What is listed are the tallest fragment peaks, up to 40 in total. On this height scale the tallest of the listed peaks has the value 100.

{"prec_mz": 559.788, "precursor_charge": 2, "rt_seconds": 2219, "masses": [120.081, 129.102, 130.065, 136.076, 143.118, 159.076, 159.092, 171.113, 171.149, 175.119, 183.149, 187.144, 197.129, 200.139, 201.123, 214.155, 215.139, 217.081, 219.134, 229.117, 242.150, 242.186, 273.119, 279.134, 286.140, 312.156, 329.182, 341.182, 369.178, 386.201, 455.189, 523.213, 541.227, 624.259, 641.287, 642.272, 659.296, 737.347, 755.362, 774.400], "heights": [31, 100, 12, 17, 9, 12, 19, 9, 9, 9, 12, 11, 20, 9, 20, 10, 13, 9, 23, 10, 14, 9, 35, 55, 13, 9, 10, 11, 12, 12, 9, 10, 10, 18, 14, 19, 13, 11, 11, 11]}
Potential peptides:
#1 TGNLGDTIQIS - 0.99
Modifications: none | Calculated mass: 1117.5615 Da | Explained intensity: 31% | Residues whose order the peaks leave open: T1-G2, G5-T7, I8-Q9, I10-S11
Annotated peaks:
  159.08 b2
  201.12 y2-H2O
  219.13 y2
  273.12 b3
  286.14 LGD internal
  329.18 y3-H2O
  369.18 b4-NH3
  386.20 b4
  541.23 b6-NH3
  641.29 b7-H2O
  642.27 b7-NH3
  659.30 b7
  755.36 b8-NH3

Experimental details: Sample details: organism: Alternaria alternata; material: resting conidia. Digestion: trypsin. Mass spectrometer used: Q Exactive.